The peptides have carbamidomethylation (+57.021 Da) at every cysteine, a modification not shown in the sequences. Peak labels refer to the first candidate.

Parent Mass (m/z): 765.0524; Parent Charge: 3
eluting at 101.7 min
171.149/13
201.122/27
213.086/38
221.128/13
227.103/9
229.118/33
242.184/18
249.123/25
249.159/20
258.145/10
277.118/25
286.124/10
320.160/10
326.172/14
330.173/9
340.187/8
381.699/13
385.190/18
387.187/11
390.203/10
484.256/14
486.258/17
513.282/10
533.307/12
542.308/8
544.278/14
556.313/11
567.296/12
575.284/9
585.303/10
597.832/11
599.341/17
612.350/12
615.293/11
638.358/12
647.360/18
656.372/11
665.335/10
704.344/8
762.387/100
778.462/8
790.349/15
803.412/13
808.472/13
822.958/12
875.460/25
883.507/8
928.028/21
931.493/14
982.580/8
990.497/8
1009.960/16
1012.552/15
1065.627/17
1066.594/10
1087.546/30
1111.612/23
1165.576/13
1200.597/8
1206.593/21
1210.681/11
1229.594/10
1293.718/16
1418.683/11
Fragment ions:
665.335  y6
762.387  y7
381.699  y7++
990.497  y9
1087.546  y10
544.278  y10++
277.118  b2
390.203  b3
875.460  b7
1206.593  b10
1418.683  b12
249.123  a2
320.160  int TAF
326.172  int PDI
486.258  int LEKD
Best candidate: FELLEKDPYAPDIPNTAFGR (prob. 90%)
Mods: none; Chemical formula: C106H157N25O32; Theoretical neutral mass: 2292.1426 Da; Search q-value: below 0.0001; Observed mass: 2292.135 Da; Order not fixed by the main ion series: F1-E2, L4-D7, P8-A10, N15-R20

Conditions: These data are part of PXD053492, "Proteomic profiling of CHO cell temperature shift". The sample is from Cricetulus griseus. The study asks how lowering culture temperature changes the proteome of a monoclonal antibody-producing CHO-K1 cell line. Shake-flask cultures were grown at 37 °C, and after 48 h some flasks were shifted to 31 °C while the others stayed at 37 °C. Cells were sampled for label-free LC-MS/MS proteomics. Experimental condition: strain: CHO-K1 (monoclonal antibody producing); material: cells; medium: SFM-II; treatment: temperature shift to 31 °C. The proteins were cleaved with trypsin. Fragment spectra were generated by HCD and measured on Orbitrap Eclipse.